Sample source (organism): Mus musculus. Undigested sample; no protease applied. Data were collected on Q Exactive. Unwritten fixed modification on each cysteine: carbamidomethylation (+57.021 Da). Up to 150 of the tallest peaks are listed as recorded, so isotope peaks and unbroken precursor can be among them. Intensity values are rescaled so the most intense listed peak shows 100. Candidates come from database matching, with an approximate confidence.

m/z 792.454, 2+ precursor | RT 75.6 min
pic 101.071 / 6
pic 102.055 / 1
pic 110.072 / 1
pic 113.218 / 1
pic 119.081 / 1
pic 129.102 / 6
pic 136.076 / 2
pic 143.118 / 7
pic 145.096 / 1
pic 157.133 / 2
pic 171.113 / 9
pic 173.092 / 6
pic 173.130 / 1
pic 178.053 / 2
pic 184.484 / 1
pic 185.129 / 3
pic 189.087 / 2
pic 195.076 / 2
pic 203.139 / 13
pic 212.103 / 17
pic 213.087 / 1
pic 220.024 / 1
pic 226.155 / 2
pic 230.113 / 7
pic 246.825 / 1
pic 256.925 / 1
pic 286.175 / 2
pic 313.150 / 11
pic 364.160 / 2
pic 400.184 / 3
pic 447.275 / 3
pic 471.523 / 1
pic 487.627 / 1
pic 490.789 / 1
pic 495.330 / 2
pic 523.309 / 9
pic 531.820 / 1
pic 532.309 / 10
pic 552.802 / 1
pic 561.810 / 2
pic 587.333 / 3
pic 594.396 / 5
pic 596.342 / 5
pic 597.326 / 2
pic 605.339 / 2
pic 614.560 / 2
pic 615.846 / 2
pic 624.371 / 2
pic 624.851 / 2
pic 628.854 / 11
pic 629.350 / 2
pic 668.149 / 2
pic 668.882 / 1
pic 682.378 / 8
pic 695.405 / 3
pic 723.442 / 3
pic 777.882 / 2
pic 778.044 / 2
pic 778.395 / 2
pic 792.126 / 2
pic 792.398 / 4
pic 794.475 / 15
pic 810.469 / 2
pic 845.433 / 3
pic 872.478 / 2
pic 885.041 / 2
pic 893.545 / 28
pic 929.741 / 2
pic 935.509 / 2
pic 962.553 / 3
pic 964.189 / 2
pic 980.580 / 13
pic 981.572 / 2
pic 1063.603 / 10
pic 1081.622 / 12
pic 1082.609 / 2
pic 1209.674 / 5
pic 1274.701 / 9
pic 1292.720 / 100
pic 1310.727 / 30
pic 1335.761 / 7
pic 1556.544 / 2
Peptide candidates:
1. AVEGPKLVVSTQTALA (0.99)
Chemical formula: C70H122N18O23 | Calculated monoisotopic mass: 1582.8930 Da | Share of listed intensity explained: 70% | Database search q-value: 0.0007 | Source protein: Albumin (ALB, P02769) | Taxon: Bos taurus
What each peak is: 101.07 Imm-Q, 102.06 Imm-E, 143.12 a2, 145.10 internal TA-CO, 171.11 b2, 173.09 internal TA, 185.13 y2-H2O, 189.09 internal ST, 203.14 y2, 212.10 internal TQ-H2O, 226.16 internal PK, 230.11 internal TQ, 286.18 internal VVS, 447.28 b9(2+), 490.79 b10(2+), 532.31 b11-H2O(2+), 596.34 b12-H2O(2+), 605.34 b12(2+), 682.38 b14-H2O(2+), 695.41 b7, 794.48 b8, 872.48 y9-NH3, 893.55 b9, 962.55 b10-H2O, 980.58 b10, 1063.60 b11-H2O, 1081.62 b11, 1209.67 b12, 1292.72 b13-H2O, 1310.73 b13